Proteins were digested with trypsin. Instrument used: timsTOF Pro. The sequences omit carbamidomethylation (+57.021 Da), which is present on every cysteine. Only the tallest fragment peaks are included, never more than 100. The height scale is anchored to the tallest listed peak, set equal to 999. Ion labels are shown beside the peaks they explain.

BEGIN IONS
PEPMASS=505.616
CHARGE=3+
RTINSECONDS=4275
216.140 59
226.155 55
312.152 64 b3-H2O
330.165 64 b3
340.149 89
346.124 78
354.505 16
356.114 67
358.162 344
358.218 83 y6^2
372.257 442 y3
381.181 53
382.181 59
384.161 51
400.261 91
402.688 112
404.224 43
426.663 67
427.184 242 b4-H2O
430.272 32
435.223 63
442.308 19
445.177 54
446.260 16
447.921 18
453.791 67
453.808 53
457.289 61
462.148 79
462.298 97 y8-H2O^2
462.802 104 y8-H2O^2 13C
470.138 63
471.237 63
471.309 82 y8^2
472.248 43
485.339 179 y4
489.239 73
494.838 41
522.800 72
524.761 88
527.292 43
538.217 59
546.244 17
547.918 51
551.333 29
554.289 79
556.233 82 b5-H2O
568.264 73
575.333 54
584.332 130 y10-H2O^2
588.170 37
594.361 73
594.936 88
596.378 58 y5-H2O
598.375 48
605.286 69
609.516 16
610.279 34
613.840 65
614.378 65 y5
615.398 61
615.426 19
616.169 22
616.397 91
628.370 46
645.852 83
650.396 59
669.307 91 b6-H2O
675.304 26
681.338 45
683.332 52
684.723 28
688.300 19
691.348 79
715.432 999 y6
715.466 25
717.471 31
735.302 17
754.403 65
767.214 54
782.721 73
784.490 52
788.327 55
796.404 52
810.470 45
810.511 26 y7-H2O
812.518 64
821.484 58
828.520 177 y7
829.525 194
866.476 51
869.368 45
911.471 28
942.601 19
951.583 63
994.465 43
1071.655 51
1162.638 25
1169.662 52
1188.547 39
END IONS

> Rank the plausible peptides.
1. ESLDEILTEIPKK (secure)

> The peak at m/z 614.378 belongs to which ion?
The signal at m/z 614.378 corresponds to y5, namely the last 5 residues (EIPKK), charge 1+.